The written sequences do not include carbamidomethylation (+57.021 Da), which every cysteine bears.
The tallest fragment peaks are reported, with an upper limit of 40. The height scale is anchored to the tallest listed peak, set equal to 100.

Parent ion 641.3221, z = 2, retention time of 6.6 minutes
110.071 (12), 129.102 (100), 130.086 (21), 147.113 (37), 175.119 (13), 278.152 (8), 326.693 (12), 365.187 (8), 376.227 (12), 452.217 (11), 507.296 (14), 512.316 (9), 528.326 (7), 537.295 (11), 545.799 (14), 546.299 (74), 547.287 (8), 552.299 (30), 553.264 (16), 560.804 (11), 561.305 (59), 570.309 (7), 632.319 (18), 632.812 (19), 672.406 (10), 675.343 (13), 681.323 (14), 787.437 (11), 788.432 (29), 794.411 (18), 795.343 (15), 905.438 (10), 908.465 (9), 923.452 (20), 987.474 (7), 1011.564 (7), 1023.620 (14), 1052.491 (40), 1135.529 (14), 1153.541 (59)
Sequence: KTEELQTSSMK
Match confidence: 99%
Mods: none
Molecular formula: C52H92N14O21S
Theoretical neutral mass: 1280.6282 Da
Bond coverage: 10 of 10
From protein: Import motor subunit, mitochondrial (SSC1, P0CS90)
Protein's organism: Saccharomyces cerevisiae
Neutral mass: 1280.630 Da
Peptide ends: one end was not made by the enzyme
Order taken from the database: none
Ion assignments:
ion	m/z
y1-H2O	129.102
y1-NH3	130.086
y1	147.113
y2	278.152
y3	365.187
y4	452.217
y5	553.264
p-H2O++	632.319
p-NH3++	632.812
y6	681.323
y7	794.411
y8-H2O	905.438
y8	923.452
y9	1052.491
b10	1135.529
y10	1153.541

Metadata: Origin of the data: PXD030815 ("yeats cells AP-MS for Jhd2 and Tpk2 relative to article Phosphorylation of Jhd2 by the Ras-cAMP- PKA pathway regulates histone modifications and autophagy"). The sample was obtained from Saccharomyces cerevisiae. The study asks how glucose availability, via the Ras-cAMP-PKA pathway, regulates histone H3K4 trimethylation through phosphorylation of the demethylase Jhd2 by the PKA subunit Tpk2. Affinity purification-mass spectrometry of tagged Jhd2 and Tpk2 from yeast was used to find interacting proteins and to map Jhd2 phosphorylation sites (S321, S340). Sample conditions: material: affinity-purified protein complexes from cell lysate; medium: YPD rich medium; time: grown to OD600 1.0; extract: anti-FLAG or IgG bead affinity purification, on-bead trypsin digest. The peptides come from proteins digested with trypsin. Note that the data were acquired on Q Exactive HF with HCD fragmentation.